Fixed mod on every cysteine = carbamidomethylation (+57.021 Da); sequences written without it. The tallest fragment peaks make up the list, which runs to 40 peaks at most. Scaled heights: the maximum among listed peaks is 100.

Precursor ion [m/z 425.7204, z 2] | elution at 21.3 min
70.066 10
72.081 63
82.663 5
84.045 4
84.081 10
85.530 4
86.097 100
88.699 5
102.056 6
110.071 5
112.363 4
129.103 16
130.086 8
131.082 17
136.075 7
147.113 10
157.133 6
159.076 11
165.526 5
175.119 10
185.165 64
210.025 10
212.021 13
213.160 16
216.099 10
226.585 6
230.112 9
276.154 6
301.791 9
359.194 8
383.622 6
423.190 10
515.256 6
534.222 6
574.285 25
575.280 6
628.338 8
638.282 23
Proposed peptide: VLSQM(+15.99)EK
Chance of being right: 98%
Theoretical neutral mass: 849.4266 Da | Precursor mass error: -0.4 ppm | Share of listed intensity explained: 72% | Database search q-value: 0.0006 | Measured neutral mass: 849.426 Da
Peak assignments: y1 147.113, y2 276.154, y3 423.190, y5 638.282, b2 213.160, b5 575.280, y1-H2O 129.103, y1-NH3 130.086, y3-CH4SO 359.194, y4-NH3 534.222, y5-CH4SO 574.285, a2 185.165, int. SQ 216.099, imm. V 72.081, imm. E-H2O 84.045, imm. K-NH3 84.081, imm. L/I 86.097, imm. E 102.056

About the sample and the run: Species in the dataset: Bos taurus and Mus musculus. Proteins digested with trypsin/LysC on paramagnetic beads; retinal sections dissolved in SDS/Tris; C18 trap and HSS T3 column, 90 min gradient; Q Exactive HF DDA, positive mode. Recorded for this sample: material: retina serial section; section number: 4. For digestion, trypsin was used. Recorded with HCD fragmentation (instrument: Q Exactive HF).